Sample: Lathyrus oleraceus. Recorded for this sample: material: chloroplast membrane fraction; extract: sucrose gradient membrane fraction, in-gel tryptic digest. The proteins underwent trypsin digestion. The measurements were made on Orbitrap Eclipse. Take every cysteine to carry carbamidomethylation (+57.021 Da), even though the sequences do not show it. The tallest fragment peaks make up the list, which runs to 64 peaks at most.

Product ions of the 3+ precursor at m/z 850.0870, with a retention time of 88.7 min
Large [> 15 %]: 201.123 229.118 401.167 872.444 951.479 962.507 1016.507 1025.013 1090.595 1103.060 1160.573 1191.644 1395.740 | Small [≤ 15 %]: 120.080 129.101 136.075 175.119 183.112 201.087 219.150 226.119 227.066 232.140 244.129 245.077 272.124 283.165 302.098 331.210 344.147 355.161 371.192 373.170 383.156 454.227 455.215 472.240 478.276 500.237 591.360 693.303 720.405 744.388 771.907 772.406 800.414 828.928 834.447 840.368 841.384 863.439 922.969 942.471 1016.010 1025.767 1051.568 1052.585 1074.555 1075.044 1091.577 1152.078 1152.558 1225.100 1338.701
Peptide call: VEDGVFGTSGGFGFTKQNELFVGR (prob. 0.99)
PTMs: none
Molecular formula: C115H170N30O36
Error: -0.1 ppm
Backbone bonds with an ion: 23 of 23
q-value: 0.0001
Protein: Photosystem II 22 kDa protein, chloroplastic (KIW84_052636, A0A0N7BU01)
Protein's organism: Pisum sativum
Measured neutral mass: 2547.239 Da
Stretches of unproven order: none
Matched peaks:
mz,ion
120.080,imm. F
175.119,y1+
201.123,a2+
227.066,internal-ED-H2O
229.118,b2+
232.140,y2+
245.077,internal-ED
272.124,internal-DGV
302.098,internal-EDG
331.210,y3+
344.147,b3+
373.170,a4+
383.156,b4-H2O+
401.167,b4+
472.240,a5+
478.276,y4+
500.237,b5+
591.360,y5+
720.405,y6+
771.907,y13++
772.406,y13++ M+1
800.414,y14++
828.928,y15++
834.447,y7+
863.439,y16-H2O++
872.444,y16++
922.969,y17++
942.471,y18-H2O++
951.479,y18++
962.507,y8+
1016.010,y19-H2O++
1016.507,y19-NH3++
1025.013,y19++
1074.555,y20++
1090.595,y9+
1103.060,y21++
1160.573,y22++
1191.644,y10+
1225.100,y23++
1338.701,y11+
1395.740,y12+